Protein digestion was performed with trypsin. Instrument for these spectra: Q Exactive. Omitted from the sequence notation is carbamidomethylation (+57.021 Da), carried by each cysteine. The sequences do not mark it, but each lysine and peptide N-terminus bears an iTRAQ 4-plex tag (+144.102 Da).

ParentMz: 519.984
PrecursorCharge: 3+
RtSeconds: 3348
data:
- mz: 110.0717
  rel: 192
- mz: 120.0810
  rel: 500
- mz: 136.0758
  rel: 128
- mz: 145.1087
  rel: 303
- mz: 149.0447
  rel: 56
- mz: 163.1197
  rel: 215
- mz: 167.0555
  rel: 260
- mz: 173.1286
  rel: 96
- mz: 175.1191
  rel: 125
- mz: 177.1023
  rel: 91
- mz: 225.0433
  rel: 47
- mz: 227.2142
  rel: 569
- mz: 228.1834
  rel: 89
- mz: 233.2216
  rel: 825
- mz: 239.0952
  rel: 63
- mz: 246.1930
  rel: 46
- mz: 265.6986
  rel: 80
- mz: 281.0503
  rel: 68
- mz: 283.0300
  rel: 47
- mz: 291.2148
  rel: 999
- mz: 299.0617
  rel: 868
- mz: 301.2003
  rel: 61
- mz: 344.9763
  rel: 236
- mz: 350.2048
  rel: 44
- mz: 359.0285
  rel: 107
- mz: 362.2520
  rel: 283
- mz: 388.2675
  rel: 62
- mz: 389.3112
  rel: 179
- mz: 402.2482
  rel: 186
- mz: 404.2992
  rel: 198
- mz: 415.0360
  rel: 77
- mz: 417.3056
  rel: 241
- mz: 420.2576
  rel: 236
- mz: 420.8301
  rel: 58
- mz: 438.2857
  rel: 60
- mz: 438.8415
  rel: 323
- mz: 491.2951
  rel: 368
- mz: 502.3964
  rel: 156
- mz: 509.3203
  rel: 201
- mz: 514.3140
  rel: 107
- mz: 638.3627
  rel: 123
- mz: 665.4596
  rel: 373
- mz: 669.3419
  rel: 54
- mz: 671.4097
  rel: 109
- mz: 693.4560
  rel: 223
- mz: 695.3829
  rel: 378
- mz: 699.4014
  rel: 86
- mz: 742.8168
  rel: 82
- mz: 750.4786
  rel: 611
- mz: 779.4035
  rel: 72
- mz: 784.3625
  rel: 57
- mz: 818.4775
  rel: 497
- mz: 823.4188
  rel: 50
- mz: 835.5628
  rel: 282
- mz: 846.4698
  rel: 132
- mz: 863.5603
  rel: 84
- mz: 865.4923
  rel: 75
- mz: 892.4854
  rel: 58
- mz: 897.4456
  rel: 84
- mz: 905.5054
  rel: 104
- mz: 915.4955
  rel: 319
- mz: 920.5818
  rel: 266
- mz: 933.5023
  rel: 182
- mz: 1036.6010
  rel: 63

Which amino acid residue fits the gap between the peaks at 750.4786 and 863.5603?
Gap: 113.0817 | Match: leucine or isoleucine (L/I) | Residue mass: 113.0841

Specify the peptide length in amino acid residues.
Residues: 10.

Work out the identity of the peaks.
291.2148 (y1+), 420.2576 (y2+), 491.2951 (y3+), 638.3627 (y4+), 695.3829 (y5+), 865.4923 (y7+), 417.3056 (b1+), 265.6986 (b2++), 693.4560 (b3+), 750.4786 (b4+), 863.5603 (b5+), 920.5818 (b6+), 402.2482 (y2-H2O+), 389.3112 (a1+), 502.3964 (a2+), 665.4596 (a3+), 835.5628 (a5+), 514.3140 (parent-NH3+++), 120.0810 (F immonium), 136.0758 (Y immonium), 145.1087 (tag ion)

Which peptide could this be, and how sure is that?
KLYGIGFAEK (0.99)

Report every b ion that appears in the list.
b1, b2, b3, b4, b5 and b6.

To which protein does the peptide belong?
oligopeptidase A (prlC, A0AB74EDU3), residues 371 to 380 (not unique: other genes encoding it, 1).

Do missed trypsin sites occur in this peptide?
1 left uncut: after K1.